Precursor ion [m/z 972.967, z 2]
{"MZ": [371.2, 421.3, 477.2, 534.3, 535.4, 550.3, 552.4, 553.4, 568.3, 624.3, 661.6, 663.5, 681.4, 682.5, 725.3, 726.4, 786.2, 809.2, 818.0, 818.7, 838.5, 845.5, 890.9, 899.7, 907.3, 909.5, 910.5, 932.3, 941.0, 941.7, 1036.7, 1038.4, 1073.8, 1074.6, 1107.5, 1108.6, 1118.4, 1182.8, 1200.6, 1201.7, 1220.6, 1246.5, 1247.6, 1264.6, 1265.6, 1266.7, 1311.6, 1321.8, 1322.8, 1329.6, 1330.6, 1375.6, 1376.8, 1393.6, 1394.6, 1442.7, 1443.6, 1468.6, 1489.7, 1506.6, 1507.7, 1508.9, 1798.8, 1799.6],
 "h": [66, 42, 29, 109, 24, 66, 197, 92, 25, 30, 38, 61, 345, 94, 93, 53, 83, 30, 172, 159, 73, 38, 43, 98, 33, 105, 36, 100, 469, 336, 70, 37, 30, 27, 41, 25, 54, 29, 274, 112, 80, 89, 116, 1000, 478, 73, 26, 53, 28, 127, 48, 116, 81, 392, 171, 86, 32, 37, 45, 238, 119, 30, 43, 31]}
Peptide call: FYKIEPEEALTM[Oxidation]TNDK, probability 99%
Chemical formula: C86H133N19O30S
Calculated mass: 1943.9186 Da
Intensity explained: 67%
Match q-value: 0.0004
Protein: Uncharacterized protein YabN (yabN, P37556)
Protein positions: 433-448
Neutral mass: 1943.919 Da
Interpreted peaks: 477.2: y4, 624.3: y5 +M[Oxidation], 725.3: y6 +T, 838.5: y7 +L, 909.5: y8 +A, 1038.4: y9 +E, 1264.6: y11 +PE, 1393.6: y12 +E, 1506.6: y13 +I, 818.0: y14^2 +K, 899.7: y15^2 +Y, 552.4: b4, 681.4: b5 +E, 907.3: b7 +PE, 1036.7: b8 +E, 1107.5: b9 +A, 1220.6: b10 +L, 1321.8: b11 +T, 1468.6: b12 +M[Oxidation], 1798.8: b15 +TND, 1246.5: y11-H2O, 1247.6: y11-NH3, 1375.6: y12-H2O, 1489.7: y13-NH3, 421.3: b3-H2O, 534.3: b4-H2O, 663.5: b5-H2O, 553.4: b4 13C, 682.5: b5 13C, 726.4: y6 13C, 910.5: y8 13C, 1108.6: b9 13C, 1265.6: y11 13C, 1322.8: b11 13C, 1376.8: y12-H2O 13C, 1394.6: y12 13C, 1507.7: y13 13C, 1799.6: b15 13C

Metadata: This sample is of Bacillus subtilis subsp. subtilis str. 168 origin. Sample conditions: strain: 168; material: cells; medium: LB; extract: anti-FLAG affinity pull-down, in-gel tryptic digest. Enzyme used for proteolysis: trypsin. Note that the instrument was Q Exactive Plus. Fragment masses are of low resolution, good to about 0.5 m/z.